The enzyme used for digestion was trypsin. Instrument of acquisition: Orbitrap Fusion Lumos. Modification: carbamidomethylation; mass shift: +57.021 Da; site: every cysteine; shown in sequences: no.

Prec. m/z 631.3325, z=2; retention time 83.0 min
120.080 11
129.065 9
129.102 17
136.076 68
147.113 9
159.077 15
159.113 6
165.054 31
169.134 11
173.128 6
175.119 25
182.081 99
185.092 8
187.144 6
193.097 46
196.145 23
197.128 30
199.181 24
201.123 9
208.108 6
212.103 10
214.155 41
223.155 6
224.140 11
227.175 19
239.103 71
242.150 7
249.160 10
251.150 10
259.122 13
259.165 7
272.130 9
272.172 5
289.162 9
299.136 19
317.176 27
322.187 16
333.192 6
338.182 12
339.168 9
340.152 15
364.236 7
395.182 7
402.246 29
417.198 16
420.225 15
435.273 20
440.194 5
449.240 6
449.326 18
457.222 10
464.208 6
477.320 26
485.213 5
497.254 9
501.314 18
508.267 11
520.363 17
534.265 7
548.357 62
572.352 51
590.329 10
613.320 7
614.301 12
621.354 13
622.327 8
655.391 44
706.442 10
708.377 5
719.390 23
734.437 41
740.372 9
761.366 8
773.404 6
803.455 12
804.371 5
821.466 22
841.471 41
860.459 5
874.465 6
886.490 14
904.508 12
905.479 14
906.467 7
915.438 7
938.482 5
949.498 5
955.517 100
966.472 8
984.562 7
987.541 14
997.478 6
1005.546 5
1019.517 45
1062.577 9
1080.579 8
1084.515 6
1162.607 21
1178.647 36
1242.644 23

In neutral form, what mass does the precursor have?
1260.650 Da. Working: subtract the proton mass 1.00728 from the m/z, then multiply by 2.

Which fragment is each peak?
182.081 -> y1 | 239.103 -> y2 | 340.152 -> y3 | 227.175 -> b2 | 477.320 -> b4 | 548.357 -> b5 | 734.437 -> b6 | 821.466 -> b7 | 1080.579 -> b10 | 803.455 -> b7-H2O | 904.508 -> b8-H2O | 1005.546 -> b9-H2O | 1062.577 -> b10-H2O | 199.181 -> a2 | 449.326 -> a4 | 520.363 -> a5 | 706.442 -> a6 | 622.327 -> prec-H2O^2 | 322.187 -> LHA internal | 364.236 -> LLH internal | 395.182 -> HAW internal | 435.273 -> LLHA internal | 508.267 -> LHAW internal | 136.076 -> imm(Y)

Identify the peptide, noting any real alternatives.
ILLHAWSTTGY - firm